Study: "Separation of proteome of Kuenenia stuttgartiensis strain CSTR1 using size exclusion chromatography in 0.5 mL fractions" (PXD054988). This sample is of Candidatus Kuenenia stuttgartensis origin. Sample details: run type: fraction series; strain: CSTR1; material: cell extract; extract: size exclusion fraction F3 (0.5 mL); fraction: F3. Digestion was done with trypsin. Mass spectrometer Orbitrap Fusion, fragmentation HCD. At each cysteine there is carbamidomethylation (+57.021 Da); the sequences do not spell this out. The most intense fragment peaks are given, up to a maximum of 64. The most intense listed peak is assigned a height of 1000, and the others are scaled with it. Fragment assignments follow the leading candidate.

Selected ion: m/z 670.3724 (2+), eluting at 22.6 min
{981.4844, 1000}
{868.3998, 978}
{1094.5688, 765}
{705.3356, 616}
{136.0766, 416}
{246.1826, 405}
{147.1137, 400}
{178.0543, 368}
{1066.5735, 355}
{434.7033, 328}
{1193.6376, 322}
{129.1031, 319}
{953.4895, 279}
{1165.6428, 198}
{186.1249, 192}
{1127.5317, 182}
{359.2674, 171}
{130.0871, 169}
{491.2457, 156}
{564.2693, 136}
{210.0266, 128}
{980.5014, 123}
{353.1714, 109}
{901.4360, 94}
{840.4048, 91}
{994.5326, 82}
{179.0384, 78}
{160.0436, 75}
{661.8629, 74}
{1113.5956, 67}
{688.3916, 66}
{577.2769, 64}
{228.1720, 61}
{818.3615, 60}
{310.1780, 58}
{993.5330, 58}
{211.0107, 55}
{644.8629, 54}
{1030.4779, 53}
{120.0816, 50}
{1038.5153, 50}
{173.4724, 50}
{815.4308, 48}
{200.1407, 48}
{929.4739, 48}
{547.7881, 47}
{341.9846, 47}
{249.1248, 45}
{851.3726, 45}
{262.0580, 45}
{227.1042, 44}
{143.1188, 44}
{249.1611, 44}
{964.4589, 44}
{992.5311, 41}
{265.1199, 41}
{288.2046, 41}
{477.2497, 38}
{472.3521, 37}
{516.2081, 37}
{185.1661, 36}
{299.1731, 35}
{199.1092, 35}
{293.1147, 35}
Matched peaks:
| m/z | ion |
|---|---|
| 147.1137 | y1 +K |
| 246.1826 | y2 +V |
| 359.2674 | y3 +I |
| 472.3521 | y4 +I |
| 577.2769 | b5 |
| 705.3356 | b6 +Q |
| 353.1714 | b6²⁺ |
| 868.3998 | b7 +Y |
| 434.7033 | b7²⁺ |
| 981.4844 | b8 +I |
| 491.2457 | b8²⁺ |
| 1094.5688 | b9 +I |
| 547.7881 | b9²⁺ |
| 1193.6376 | b10 +V |
| 129.1031 | y1-H2O |
| 130.0871 | y1-NH3 |
| 228.1720 | y2-H2O |
| 851.3726 | b7-NH3 |
| 964.4589 | b8-NH3 |
| 840.4048 | a7 |
| 953.4895 | a8 |
| 1066.5735 | a9 |
| 1165.6428 | a10 |
| 661.8629 | parent-NH3²⁺ |
| 265.1199 | int(EY-CO) |
| 293.1147 | int(EY) |
| 136.0766 | imm(Y) |
Peptide candidates:
#1 RGEYAQYIIVK - 99%
PTMs: none; Calculated monoisotopic mass: 1338.7296 Da; Mass error: +0.5 ppm; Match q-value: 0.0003; Protein: Probable periplasmic serine endoprotease DegP-like (degP, Q1Q2D9); Location: 498-508; Observed mass: 1338.730 Da; Residues whose order the peaks leave open: R1-A5